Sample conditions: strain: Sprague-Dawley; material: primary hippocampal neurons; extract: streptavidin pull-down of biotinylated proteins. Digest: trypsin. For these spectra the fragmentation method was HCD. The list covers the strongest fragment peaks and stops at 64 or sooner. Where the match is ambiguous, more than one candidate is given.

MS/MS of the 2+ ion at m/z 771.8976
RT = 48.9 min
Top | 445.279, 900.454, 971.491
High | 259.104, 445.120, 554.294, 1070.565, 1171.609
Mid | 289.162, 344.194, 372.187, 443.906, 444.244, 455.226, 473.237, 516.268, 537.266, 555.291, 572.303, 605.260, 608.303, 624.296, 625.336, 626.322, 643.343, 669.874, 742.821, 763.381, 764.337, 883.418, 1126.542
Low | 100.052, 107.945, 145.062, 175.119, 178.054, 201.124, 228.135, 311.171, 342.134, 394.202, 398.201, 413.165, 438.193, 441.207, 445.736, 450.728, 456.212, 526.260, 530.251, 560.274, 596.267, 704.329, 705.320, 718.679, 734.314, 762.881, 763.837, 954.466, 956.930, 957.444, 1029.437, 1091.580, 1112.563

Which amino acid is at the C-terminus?
R, that is, arginine.

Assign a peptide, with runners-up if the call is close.
GSNLTVAPVVNSDNR [99%]

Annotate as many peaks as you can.
145.062: b2; 175.119: y1; 201.124: internal-TV; 228.135: internal-NL; 259.104: b3; 289.162: y2; 344.194: a4; 372.187: b4; 450.728: y8^2; 455.226: b5-18; 456.212: b5-17; 473.237: b5; 554.294: b6-18; 572.303: b6; 605.260: y5; 625.336: b7-18; 626.322: b7-17; 643.343: b7; 704.329: y6; 762.881: p-18^2; 763.381: p-17^2; 883.418: y8-17; 900.454: y8; 954.466: y9-17; 971.491: y9; 1070.565: y10; 1171.609: y11

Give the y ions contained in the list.
y1, y2, y5, y6, y8, y9, y10 and y11.

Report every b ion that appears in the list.
b2, b3, b4, b5, b6 and b7.

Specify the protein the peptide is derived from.
Rho GTPase-activating protein 21 (Arhgap21, A0A8I6GDA1), residues 558 to 572.

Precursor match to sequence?
Calculated m/z 771.8972 implies an error of +0.6 ppm.